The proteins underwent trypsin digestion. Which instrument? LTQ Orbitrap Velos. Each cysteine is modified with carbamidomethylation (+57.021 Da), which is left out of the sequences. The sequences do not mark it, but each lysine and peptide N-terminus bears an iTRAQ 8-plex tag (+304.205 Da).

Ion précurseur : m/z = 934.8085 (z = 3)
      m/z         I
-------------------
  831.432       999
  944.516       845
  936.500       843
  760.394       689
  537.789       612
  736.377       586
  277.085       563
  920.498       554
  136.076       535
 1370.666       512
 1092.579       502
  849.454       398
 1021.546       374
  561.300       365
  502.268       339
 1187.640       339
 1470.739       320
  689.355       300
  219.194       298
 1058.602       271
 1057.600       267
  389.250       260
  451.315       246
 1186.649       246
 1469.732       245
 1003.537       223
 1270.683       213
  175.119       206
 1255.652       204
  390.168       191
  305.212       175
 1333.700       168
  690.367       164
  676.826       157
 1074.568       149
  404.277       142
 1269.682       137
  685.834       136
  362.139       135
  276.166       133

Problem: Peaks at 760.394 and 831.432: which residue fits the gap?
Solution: The residue mass of alanine (A) is 71.037, which matches the gap of 71.038.

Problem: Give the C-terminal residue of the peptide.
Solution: R = arginine.

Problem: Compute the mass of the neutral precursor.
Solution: 2801.404 Da, which is the difference m/z − 1.00728 multiplied by 3.

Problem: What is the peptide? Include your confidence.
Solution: NTTDLATAYDVM[Oxidation]EILAAQGDLTR
Match confidence: near certain, 99%
Other contenders: -

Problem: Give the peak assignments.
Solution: immonium Y = 136.076; y1 = 175.119; y2 = 276.166; M[Oxidation]E internal = 277.085; tag ion = 305.212; DVM[Oxidation] internal = 362.139; y3 = 389.250; M[Oxidation]EI internal = 390.168; y5 = 561.300; y6 = 689.355; b4 = 736.377; y7 = 760.394; y8 = 831.432; b5 = 849.454; b6 = 920.498; y9 = 944.516; b7-18 = 1003.537; b7 = 1021.546; y10 = 1057.600; y10 isotope = 1058.602; b8-18 = 1074.568; b8 = 1092.579; y11 = 1186.649; b9 = 1255.652; y12-64 = 1269.682; y12-64 isotope = 1270.683; b10 = 1370.666; b11 = 1469.732; b11 isotope = 1470.739

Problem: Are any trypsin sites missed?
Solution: There are none.